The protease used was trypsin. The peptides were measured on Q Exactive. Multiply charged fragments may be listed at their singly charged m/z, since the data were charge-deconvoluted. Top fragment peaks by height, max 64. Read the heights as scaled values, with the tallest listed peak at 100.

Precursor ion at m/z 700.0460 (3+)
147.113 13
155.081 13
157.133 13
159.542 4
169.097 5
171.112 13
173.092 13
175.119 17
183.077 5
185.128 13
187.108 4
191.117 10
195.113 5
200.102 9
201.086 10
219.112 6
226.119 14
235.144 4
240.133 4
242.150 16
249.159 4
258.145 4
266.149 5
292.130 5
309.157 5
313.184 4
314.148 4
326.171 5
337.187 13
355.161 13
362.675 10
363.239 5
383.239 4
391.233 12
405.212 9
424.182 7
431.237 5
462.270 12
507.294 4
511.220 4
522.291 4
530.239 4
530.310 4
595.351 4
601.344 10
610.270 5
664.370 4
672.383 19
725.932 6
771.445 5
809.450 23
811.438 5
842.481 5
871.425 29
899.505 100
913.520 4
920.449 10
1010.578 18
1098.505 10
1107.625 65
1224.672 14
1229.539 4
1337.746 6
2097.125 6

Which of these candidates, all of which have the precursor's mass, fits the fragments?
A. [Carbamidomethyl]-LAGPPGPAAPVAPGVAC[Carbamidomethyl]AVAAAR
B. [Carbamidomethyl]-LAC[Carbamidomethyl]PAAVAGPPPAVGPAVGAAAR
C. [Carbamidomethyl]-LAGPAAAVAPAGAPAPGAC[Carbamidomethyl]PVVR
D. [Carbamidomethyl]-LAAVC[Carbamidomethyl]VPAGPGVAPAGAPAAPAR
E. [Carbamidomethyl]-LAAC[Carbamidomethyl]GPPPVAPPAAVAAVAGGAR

Final answer: E, [Carbamidomethyl]-LAAC[Carbamidomethyl]GPPPVAPPAAVAAVAGGAR.

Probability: 0.85
Identified fragments: b(1) 171.112, y(1) 175.119, internal PAA 240.133, b(2) 242.150, internal APP 266.149, b(3) 313.184, internal APPA 337.187, internal PPPV 391.233, y(5) 431.237, internal PPPVA 462.270, internal PPAAVA 507.294, b(5) 530.239, y(6) 530.310, y(7) 601.344, y(8) 672.383, y(9) 771.445, y(10) 842.481, y(11) 913.520, y(12) 1010.578, y(13) 1107.625